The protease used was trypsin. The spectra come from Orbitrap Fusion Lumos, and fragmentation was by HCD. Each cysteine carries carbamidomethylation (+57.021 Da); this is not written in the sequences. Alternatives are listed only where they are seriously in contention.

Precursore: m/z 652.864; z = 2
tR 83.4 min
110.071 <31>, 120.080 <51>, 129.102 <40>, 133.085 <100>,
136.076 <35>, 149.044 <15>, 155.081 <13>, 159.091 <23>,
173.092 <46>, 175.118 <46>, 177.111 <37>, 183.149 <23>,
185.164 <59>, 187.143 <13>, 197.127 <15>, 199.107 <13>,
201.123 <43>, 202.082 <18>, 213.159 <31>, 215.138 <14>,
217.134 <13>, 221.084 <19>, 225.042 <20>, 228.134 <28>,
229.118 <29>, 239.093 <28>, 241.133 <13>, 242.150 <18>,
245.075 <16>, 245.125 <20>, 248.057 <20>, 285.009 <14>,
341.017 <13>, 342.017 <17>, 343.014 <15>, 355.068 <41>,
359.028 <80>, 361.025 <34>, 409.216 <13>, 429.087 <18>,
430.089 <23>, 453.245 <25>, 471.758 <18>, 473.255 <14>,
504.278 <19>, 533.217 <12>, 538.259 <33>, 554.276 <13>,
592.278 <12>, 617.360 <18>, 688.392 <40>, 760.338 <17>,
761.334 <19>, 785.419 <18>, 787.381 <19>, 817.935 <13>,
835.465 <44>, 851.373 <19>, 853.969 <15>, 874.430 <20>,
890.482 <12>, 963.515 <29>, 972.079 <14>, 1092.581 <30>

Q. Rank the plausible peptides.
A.
1. VLEQFAISLER | 99%

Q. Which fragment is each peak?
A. a2+ at 185.16, immonium F at 120.08, y1+ at 175.12, y7+ at 835.47, y6+ at 688.39, b2+ at 213.16, y9+ at 1092.58, y8+ at 963.52, y4+ at 504.28, y5+ at 617.36, y8-H2O++ at 473.26

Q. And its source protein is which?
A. AT5g58950/k19m22_150 (Q8W0Z2), residues 462 to 472 (not unique: other genes encoding it, 1).

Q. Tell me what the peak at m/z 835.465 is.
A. mz=835.465; ion=y7+; description=the last 7 residues (FAISLER), charge 1+

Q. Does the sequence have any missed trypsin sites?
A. No missed sites.